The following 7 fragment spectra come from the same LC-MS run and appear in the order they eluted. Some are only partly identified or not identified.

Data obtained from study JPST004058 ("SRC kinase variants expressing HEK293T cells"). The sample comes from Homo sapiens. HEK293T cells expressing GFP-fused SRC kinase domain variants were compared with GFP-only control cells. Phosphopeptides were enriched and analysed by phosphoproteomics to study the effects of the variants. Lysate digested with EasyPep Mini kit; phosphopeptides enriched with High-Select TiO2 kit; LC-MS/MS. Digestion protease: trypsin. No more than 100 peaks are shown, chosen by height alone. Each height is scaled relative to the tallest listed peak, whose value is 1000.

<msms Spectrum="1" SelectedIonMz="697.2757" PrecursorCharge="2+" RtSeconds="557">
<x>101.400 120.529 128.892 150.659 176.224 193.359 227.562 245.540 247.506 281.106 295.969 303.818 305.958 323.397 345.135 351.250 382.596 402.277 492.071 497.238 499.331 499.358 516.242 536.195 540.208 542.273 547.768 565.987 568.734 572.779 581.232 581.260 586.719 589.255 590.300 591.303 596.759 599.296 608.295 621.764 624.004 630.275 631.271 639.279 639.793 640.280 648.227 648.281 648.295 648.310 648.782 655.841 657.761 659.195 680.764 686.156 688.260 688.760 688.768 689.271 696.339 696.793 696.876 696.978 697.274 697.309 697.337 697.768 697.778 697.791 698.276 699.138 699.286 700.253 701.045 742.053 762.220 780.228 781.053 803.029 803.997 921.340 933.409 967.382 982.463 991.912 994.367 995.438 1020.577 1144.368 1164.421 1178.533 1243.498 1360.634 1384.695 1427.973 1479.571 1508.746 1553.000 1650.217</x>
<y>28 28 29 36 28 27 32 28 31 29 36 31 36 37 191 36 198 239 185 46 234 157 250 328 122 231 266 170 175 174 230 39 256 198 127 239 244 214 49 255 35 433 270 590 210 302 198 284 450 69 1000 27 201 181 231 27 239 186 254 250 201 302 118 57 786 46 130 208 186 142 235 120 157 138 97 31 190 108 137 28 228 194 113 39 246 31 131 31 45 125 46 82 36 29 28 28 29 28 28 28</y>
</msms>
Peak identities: [(402.277, "y(3)"), (499.331, "y(4)"), (648.310, "y(5)-H2O"), (648.281, "parent-H3PO4^2"), (688.260, "parent-H2O^2"), (688.768, "parent-NH3^2"), (697.274, "parent^2"), (688.760, "parent-H2O^2 iso1"), (689.271, "parent-NH3^2 iso1")]
Proposed peptide: NT[Phospho]EESSS[Phospho]PVRK
Confidence: doubtful, 15%
Other candidates: NTEES[Phospho]SS[Phospho]PVRK [doubtful, 10%]; NT[Phospho]EESS[Phospho]SPVRK [doubtful, 10%]; NTEES[Phospho]S[Phospho]SPVRK [doubtful, 10%]
Same sequence; the site is what is uncertain.

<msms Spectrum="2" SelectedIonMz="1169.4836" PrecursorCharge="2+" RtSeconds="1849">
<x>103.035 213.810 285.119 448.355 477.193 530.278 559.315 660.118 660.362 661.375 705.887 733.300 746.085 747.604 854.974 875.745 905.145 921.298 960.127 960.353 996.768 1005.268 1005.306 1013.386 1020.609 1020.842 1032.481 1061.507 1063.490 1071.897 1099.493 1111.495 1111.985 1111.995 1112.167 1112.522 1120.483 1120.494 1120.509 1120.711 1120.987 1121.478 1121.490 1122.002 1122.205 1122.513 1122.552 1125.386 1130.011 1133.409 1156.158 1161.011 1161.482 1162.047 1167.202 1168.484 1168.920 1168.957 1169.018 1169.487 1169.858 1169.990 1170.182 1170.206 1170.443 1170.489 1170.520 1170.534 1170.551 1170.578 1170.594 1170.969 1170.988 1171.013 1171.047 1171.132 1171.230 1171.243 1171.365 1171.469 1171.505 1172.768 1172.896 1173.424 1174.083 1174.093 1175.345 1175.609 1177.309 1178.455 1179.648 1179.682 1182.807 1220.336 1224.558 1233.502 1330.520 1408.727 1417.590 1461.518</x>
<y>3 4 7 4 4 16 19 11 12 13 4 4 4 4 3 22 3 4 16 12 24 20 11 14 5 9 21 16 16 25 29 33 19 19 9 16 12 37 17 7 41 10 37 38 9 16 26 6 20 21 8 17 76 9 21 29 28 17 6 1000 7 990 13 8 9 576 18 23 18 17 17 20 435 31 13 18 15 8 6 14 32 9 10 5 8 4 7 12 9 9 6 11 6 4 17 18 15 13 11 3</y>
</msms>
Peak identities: [(559.315, "y(5)"), (660.362, "y(6)"), (1417.590, "y(12)"), (530.278, "b(5)"), (1233.502, "b(11)"), (733.300, "b(13)-H3PO4^2"), (1120.494, "parent-H3PO4^2"), (1120.987, "parent-H3PO4^2 iso1"), (1121.490, "parent-H3PO4^2 iso2")]
Proposed peptide: DTTVISHS[Phospho]PNTSY[Phospho]DTALEAR
Confidence: leaning, 80%

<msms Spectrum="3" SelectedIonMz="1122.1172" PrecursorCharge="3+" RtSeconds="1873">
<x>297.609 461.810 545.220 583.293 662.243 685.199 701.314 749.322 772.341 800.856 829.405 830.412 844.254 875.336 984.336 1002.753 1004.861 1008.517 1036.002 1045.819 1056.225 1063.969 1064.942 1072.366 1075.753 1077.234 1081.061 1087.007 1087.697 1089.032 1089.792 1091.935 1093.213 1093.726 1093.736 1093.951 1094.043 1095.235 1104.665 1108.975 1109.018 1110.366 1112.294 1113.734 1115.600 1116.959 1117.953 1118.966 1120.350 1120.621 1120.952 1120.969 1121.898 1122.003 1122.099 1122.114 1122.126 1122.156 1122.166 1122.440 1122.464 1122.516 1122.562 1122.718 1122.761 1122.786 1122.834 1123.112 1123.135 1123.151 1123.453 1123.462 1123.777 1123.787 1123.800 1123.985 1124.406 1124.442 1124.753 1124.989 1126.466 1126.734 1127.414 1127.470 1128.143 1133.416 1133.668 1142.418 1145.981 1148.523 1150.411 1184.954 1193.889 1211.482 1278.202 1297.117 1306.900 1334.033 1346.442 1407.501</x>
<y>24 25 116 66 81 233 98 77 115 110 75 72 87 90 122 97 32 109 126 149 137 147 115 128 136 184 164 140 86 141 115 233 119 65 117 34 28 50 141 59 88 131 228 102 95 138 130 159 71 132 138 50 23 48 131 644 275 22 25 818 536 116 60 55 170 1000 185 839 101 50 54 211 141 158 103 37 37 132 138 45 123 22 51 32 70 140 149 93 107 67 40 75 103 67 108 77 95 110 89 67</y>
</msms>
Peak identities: [(829.405, "y(7)"), (1124.442, "y(9)"), (1211.482, "y(10)"), (545.220, "b(5)"), (701.314, "b(7)"), (772.341, "b(8)"), (1184.954, "b(21)^2"), (1150.411, "y(19)-NH3^2"), (1122.114, "parent^3"), (830.412, "y(7) iso1")]
Proposed peptide: EGETQGVAFEHES[Phospho]PADFQNSQS[Phospho]PVQDQDK
Confidence: leaning, 65%
Other candidates: EGETQGVAFEHES[Phospho]PADFQNS[Phospho]QSPVQDQDK [doubtful, 10%]; EGET[Phospho]QGVAFEHESPADFQNSQS[Phospho]PVQDQDK [doubtful, 5%]
Same sequence; the site is what is uncertain.

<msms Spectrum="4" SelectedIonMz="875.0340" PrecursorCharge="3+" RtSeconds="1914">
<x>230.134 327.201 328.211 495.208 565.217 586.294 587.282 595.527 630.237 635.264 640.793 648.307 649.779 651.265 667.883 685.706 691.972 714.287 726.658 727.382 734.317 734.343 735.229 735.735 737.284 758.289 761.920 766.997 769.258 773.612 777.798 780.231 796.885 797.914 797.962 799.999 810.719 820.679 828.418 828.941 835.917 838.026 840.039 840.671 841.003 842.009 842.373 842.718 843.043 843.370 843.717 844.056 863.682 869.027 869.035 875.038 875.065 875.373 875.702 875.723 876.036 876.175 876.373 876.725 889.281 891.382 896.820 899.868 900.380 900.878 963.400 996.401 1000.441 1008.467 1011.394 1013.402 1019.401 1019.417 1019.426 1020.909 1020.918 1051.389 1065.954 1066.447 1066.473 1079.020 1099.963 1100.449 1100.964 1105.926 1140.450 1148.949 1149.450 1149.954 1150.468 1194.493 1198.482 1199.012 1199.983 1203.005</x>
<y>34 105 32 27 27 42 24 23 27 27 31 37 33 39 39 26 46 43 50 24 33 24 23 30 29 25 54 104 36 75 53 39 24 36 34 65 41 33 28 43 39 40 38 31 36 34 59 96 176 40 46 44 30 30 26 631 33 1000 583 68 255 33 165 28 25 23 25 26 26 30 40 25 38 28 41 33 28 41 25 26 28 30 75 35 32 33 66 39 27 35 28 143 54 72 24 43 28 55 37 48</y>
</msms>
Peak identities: [(586.294, "y(6)"), (828.418, "y(8)"), (640.793, "y(11)^2"), (899.868, "y(15)^2"), (1148.949, "y(19)^2"), (1198.482, "y(20)^2"), (327.201, "b(3)"), (1019.401, "b(16)^2"), (1099.963, "y(19)-H3PO4^2"), (1140.450, "y(19)-NH3^2"), (727.382, "b(7)-H3PO4"), (842.373, "parent-H3PO4^3"), (869.035, "parent-H2O^3"), (1149.450, "y(19)^2 iso1"), (1149.954, "y(19)^2 iso2")]
Proposed peptide: NLVS[Phospho]PAYC[Carbamidomethyl]TQES[Phospho]REEIPGGEAR
Confidence: doubtful, 35%
Other candidates: NLVSPAY[Phospho]C[Carbamidomethyl]TQES[Phospho]REEIPGGEAR [doubtful, 35%]; NLVS[Phospho]PAYC[Carbamidomethyl]T[Phospho]QESREEIPGGEAR [doubtful, 5%]; NLVSPAY[Phospho]C[Carbamidomethyl]T[Phospho]QESREEIPGGEAR [doubtful, 5%]
Same sequence; the site is what is uncertain.

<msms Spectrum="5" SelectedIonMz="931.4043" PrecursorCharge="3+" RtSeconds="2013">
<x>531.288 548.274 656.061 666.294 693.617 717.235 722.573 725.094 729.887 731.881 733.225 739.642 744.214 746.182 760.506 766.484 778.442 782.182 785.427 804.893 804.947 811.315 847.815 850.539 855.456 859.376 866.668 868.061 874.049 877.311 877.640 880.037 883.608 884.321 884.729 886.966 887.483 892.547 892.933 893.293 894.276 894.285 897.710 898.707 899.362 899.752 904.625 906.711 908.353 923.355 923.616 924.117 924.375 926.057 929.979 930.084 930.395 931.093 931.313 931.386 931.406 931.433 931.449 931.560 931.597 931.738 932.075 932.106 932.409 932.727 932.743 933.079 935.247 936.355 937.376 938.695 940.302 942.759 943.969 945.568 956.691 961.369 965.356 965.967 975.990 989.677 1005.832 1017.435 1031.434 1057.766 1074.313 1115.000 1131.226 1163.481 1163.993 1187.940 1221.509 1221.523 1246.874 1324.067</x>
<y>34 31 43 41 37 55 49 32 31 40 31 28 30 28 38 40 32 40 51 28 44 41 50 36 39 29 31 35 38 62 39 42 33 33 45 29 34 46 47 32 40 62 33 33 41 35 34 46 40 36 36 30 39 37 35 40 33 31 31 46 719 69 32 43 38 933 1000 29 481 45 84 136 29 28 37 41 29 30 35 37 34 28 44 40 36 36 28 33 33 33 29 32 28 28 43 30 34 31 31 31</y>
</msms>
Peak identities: [(811.315, "y(13)^2"), (880.037, "y(22)^3"), (778.442, "b(8)"), (804.893, "b(15)^2"), (548.274, "b(6)-H2O")]
Proposed peptide: GPSLNPVLDYDHGSRSQESGY[Phospho]YDR
Confidence: doubtful, 25%
Other candidates: GPSLNPVLDYDHGSRSQESGYY[Phospho]DR [doubtful, 15%]; GPSLNPVLDYDHGSRSQES[Phospho]GYYDR [doubtful, 10%]; GPSLNPVLDY[Phospho]DHGSRSQESGYYDR [doubtful, 5%]
Same sequence; the site is what is uncertain.

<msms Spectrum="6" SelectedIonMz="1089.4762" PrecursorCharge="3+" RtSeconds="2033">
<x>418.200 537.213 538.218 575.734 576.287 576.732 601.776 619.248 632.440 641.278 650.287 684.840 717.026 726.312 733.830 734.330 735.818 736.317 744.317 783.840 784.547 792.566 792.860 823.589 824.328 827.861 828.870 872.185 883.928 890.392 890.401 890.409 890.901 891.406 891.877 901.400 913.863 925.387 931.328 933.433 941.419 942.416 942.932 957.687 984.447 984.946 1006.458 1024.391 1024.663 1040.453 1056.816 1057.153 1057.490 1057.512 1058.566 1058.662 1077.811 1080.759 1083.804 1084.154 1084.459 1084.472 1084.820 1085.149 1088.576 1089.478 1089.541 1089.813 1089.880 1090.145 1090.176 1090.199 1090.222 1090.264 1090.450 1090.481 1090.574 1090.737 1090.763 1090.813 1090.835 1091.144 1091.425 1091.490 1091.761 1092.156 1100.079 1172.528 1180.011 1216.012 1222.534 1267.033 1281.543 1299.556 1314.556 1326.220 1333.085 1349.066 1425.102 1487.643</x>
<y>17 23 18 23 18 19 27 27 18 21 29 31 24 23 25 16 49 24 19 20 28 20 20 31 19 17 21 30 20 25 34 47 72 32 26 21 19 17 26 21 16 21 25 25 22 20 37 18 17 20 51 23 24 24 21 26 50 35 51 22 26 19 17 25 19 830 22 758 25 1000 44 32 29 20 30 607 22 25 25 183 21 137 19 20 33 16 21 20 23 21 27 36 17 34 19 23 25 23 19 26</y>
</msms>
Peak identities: [(418.200, "y(3)"), (733.830, "y(13)^2"), (890.392, "y(16)^2"), (984.447, "y(18)^2"), (1084.472, "y(20)^2"), (537.213, "b(4)"), (824.328, "b(7)"), (925.387, "b(8)"), (1299.556, "b(12)"), (650.287, "b(12)^2"), (1487.643, "b(14)"), (744.317, "b(14)^2"), (792.860, "b(15)^2"), (1425.102, "b(27)^2"), (684.840, "y(13)-H3PO4^2"), (1281.543, "b(12)-H2O"), (641.278, "b(12)-H2O^2"), (735.818, "b(14)-NH3^2"), (783.840, "b(15)-H2O^2"), (827.861, "b(16)-NH3^2"), (891.877, "b(17)-H2O^2"), (1040.453, "b(20)-H2O^2"), (1267.033, "b(24)-NH3^2"), (1056.816, "parent-H3PO4^3"), (1083.804, "parent-NH3^3"), (1089.478, "parent^3"), (734.330, "y(13)^2 iso1"), (736.317, "b(14)-NH3^2 iso1"), (984.946, "y(18)^2 iso1"), (1057.153, "parent-H3PO4^3 iso1"), (1057.490, "parent-H3PO4^3 iso2"), (1089.813, "parent^3 iso1"), (1090.145, "parent^3 iso2")]
Proposed peptide: RNS[Phospho]VDTATSSSLSTPSEPLSPTS[Phospho]SLGEERN
Confidence: doubtful, 25%
Other candidates: RNS[Phospho]VDTATSSSLSTPSEPLSPTSS[Phospho]LGEERN [doubtful, 15%]; RNS[Phospho]VDTATSSSLSTPSEPLS[Phospho]PTSSLGEERN [doubtful, 10%]; RNS[Phospho]VDTATSSSLSTPSEPLSPT[Phospho]SSLGEERN [doubtful, 10%]
Same sequence; the site is what is uncertain.

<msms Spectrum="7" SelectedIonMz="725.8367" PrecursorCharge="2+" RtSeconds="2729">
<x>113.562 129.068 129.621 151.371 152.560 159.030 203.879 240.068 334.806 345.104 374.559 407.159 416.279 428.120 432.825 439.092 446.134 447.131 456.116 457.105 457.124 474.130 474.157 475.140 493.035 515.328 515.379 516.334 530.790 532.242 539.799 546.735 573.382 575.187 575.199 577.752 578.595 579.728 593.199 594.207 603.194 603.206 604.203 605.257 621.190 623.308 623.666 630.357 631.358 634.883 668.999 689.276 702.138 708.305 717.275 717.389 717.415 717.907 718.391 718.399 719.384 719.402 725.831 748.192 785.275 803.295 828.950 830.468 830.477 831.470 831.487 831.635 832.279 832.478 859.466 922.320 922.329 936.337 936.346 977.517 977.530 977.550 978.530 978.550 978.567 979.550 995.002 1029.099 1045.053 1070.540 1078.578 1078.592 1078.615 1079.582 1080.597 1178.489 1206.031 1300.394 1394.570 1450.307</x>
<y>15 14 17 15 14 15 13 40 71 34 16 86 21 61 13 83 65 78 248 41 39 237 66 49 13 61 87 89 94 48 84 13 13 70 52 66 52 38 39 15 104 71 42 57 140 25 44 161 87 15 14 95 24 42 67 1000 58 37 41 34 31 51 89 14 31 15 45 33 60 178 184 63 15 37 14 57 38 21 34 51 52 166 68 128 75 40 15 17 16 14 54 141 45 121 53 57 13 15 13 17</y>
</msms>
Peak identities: [(515.328, "y(4)"), (630.357, "y(5)"), (717.389, "y(6)"), (830.477, "y(7)"), (977.550, "y(8)"), (1078.592, "y(9)"), (539.799, "y(9)^2"), (474.130, "b(3)"), (621.190, "b(4)"), (936.337, "b(7)"), (530.790, "y(9)-H2O^2"), (456.116, "b(3)-H2O"), (603.194, "b(4)-H2O"), (803.295, "b(6)-H2O"), (446.134, "a(3)"), (593.199, "a(4)"), (725.831, "parent^2"), (457.124, "b(3)-H2O iso1"), (594.207, "a(4) iso1"), (604.203, "b(4)-H2O iso1"), (631.358, "y(5) iso1"), (718.391, "y(6) iso1"), (978.550, "y(8) iso1"), (979.550, "y(8) iso2")]
Proposed peptide: Y[Phospho]ETFISDVLQR
Confidence: confident, 99%
Theoretical neutral mass: 1449.6541 Da
Order not fixed by the main ion series: Y1-E2, V8-R11